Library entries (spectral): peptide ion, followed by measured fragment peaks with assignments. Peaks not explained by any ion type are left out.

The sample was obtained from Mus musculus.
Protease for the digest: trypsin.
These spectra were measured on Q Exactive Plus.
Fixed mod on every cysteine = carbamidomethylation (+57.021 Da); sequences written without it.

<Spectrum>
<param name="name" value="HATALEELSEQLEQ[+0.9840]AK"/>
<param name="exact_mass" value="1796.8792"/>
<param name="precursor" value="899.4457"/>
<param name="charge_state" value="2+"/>
<mz_values>209.10 1589.79 181.11 218.15 1304.63 381.19 1175.58 310.15 129.10 147.11 933.45 1417.72 494.27 1488.75 752.36 890.44 865.44 589.32 476.23 1660.83 1046.54 466.28 623.31 130.09 1209.58 329.18 717.37 363.18 243.13 458.23 952.47 347.19 846.42</mz_values>
<intensity_values>1000 340 291 198 194 174 147 144 143 139 136 127 126 124 123 116 115 109 107 101 98 96 84 84 83 81 65 60 59 59 58 58 57</intensity_values>
<ann>"b2" "y14" "a2" "y2" "y11" "b4" "y10" "b3" "y1-H2O" "y1" "y8" "y12" "b5" "y13" "b7" "p-H2O²⁺" "b8" "y5" "y4" "y15" "y9" "a5" "b6" "y1-NH3" "b11" "y3-H2O" "y6" "b4-H2O" "LE internal" "y4-H2O" "b9" "y3" "y7"</ann>
</Spectrum>
Reliability: high, 99%

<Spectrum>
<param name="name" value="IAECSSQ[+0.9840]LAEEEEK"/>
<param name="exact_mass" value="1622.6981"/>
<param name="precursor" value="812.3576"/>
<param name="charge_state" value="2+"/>
<mz_values>185.13 1150.51 734.32 157.13 847.40 1063.47 1310.55 663.29 976.45 534.24 314.17 1439.57 129.10 201.09 1510.62 276.15 387.19 290.08 272.07 405.20 147.11 133.04 258.15 1421.59 361.12 130.09 173.09 259.09</mz_values>
<intensity_values>1000 923 812 753 656 601 459 411 376 373 351 334 309 266 255 200 196 189 175 170 162 159 154 78 77 68 67 61</intensity_values>
<ann>"b2" "y10" "y6" "a2" "y7" "y9" "y11" "y5" "y8" "y4" "b3" "y12" "y1-H2O" "AE internal" "y13" "y2" "y3-H2O" "EC internal" "EC-H2O internal" "y3" "y1" "imm C(cam)" "y2-H2O" "y12-H2O" "AEC internal" "y1-NH3" "AE-CO internal" "EE internal"</ann>
</Spectrum>
Reliability: high, 99%

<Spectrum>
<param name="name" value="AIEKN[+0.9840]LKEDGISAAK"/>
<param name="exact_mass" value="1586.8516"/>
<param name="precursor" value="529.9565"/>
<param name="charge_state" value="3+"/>
<mz_values>129.10 157.13 147.11 790.39 185.13 240.13 557.30 661.35 201.12 130.09 376.22 546.33 218.15 373.17 1031.57 258.14 1146.61 573.80</mz_values>
<intensity_values>1000 864 284 265 255 238 207 207 202 196 188 146 143 121 106 100 95 94</intensity_values>
<ann>"y1-H2O" "a2" "y1" "y8" "b2" "GIS-H2O internal" "b5" "y7" "y2-NH3" "y1-NH3" "y4" "y6" "y2" "EKN[+0.9840] internal" "y10" "GIS internal" "y11" "y11²⁺"</ann>
</Spectrum>
Reliability: high, 99%